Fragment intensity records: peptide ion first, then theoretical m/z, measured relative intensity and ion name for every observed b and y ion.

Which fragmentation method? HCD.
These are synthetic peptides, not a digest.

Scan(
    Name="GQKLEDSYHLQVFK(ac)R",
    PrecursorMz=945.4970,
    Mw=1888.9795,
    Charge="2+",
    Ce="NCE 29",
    msms=[(175.119, 28, "y1+"), (186.087, 25, "b2+"), (427.266, 30, "b4+"), (492.293, 34, "y3+"), (556.309, 21, "b5+"), (671.336, 22, "b6+"), (719.420, 70, "y5+"), (832.504, 77, "y6+"), (852.957, 99, "y13++"), (969.563, 100, "y7+"), (1171.574, 38, "b10+"), (1219.658, 76, "y9+"), (1334.685, 73, "y10+"), (1463.728, 87, "y11+"), (1576.812, 30, "y12+")]
)

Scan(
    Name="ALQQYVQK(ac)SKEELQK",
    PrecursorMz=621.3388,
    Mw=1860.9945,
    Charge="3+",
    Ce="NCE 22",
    msms=[(147.113, 4, "y1+"), (185.128, 24, "b2+"), (313.187, 14, "b3+"), (387.721, 1, "y6++"), (431.237, 1, "y7++"), (441.246, 5, "b4+"), (516.290, 9, "y8++"), (517.298, 3, "y4+"), (580.320, 13, "y9++"), (604.309, 7, "b5+"), (629.854, 35, "y10++"), (646.341, 2, "y5+"), (703.377, 2, "b6+"), (711.385, 48, "y11++"), (775.415, 88, "y12++"), (831.436, 9, "b7+"), (839.444, 100, "y13++")]
)

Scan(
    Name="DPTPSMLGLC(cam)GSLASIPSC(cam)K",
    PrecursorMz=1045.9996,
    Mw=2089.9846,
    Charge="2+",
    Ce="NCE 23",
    msms=[(307.143, 2, "y2+"), (314.135, 8, "b3+"), (394.175, 1, "y3+"), (491.228, 100, "y4+"), (498.219, 1, "b5+"), (604.312, 8, "y5+"), (629.260, 6, "b6+"), (691.344, 10, "y6+"), (742.344, 16, "b7+"), (762.381, 8, "y7+"), (799.365, 4, "b8+"), (875.466, 3, "y8+"), (889.436, 60, "y17++"), (912.450, 12, "b9+"), (939.960, 15, "y18++"), (988.486, 5, "y19++"), (1019.519, 7, "y10+"), (1072.480, 5, "b10+"), (1179.550, 12, "y11+"), (1216.534, 2, "b12+"), (1292.634, 4, "y12+"), (1329.618, 4, "b13+"), (1349.655, 19, "y13+"), (1400.655, 6, "b14+"), (1462.739, 6, "y14+"), (1487.687, 5, "b15+"), (1600.771, 14, "b16+"), (1777.865, 3, "y17+")]
)

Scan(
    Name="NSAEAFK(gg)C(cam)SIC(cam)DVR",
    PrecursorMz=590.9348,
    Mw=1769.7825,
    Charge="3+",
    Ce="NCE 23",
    msms=[(175.119, 8, "y1+"), (202.082, 54, "b2+"), (273.119, 22, "b3+"), (274.187, 34, "y2+"), (275.126, 3, "y4++"), (375.184, 3, "y6++"), (389.214, 6, "y3+"), (402.162, 13, "b4+"), (455.199, 16, "y7++"), (473.199, 9, "b5+"), (549.245, 52, "y4+"), (576.268, 34, "y8++"), (620.267, 7, "b6+"), (649.803, 49, "y9++"), (662.329, 16, "y5+"), (685.321, 65, "y10++"), (749.361, 29, "y6+"), (749.842, 68, "y11++"), (785.361, 100, "y12++"), (828.877, 17, "y13++"), (909.392, 36, "y7+"), (1151.530, 5, "y8+")]
)